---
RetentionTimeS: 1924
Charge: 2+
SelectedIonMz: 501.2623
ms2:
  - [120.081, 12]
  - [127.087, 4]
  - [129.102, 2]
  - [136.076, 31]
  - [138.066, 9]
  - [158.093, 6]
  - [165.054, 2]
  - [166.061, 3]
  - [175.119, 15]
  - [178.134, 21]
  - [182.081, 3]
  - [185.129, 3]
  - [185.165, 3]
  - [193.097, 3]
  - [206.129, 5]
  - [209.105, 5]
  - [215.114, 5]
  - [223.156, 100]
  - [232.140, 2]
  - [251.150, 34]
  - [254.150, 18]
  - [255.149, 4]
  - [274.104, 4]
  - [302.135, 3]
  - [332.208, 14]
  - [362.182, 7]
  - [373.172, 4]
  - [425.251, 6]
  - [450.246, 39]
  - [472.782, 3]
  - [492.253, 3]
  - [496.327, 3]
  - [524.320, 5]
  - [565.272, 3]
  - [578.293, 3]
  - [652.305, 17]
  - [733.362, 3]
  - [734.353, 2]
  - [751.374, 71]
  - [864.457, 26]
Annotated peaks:
  175.119 y1
  232.140 y2
  450.246 y4
  565.272 y5
  652.305 y6
  751.374 y7
  864.457 y8
  251.150 b2
  158.093 y1-NH3
  215.114 y2-NH3
  362.182 y3-NH3
  733.362 y7-H2O
  734.353 y7-NH3
  332.208 b3-H2O
  223.156 a2
  492.253 p-H2O^2
  274.104 internal SDA
  302.135 internal VSD
  373.172 internal VSDA
  120.081 F immonium
Best hit: HIVSDAFGR
Assignment confidence: confident, 99%
Close rivals: nothing close
Mods: none
Formula: C44H68N14O13
Calculated monoisotopic mass: 1000.5090 Da
Error: +1.0 ppm
Explained intensity: 73%
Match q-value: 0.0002
Neutral mass: 1000.510 Da
Residues whose order the peaks leave open: A6-F7

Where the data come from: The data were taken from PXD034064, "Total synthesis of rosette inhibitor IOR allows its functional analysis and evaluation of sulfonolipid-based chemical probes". Proteolysis: trypsin.